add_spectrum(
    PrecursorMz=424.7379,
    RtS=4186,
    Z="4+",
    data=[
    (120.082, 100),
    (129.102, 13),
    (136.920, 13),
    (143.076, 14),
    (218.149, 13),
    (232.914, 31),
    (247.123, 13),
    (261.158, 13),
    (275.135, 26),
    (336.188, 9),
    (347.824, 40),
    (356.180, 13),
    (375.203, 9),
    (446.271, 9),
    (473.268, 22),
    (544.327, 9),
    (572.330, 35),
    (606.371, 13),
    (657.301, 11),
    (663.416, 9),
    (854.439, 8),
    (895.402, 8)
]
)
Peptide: HHVVVIGSGFGGLFAAK
Confidence: 90%
Close rivals: nothing close
Monoisotopic mass: 1694.9257 Da
Precursor mass error: -1.9 ppm
Backbone bonds with an ion: 4 of 16
Organism: Corynebacterium glutamicum
Order not shown by the fragments: H1-V4, I6-G11, G12-A15, A16-K17
Peaks accounted for:
imm. F 120.08
b5 572.33
b4 473.27
y1-H2O 129.10
y2 218.15
LF internal 261.16
b3-H2O 356.18
y6 606.37
FGGL internal 375.20

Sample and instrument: Organism of origin: Corynebacterium glutamicum ATCC 13032. The sample: strain: ATCC 13032; genotype: wild type; material: cells; medium: glucose minimal medium; time: late exponential phase; treatment: regular iron; dose: 36 µM iron. The digestion used trypsin. Tandem mass spectra were obtained on TripleTOF 6600.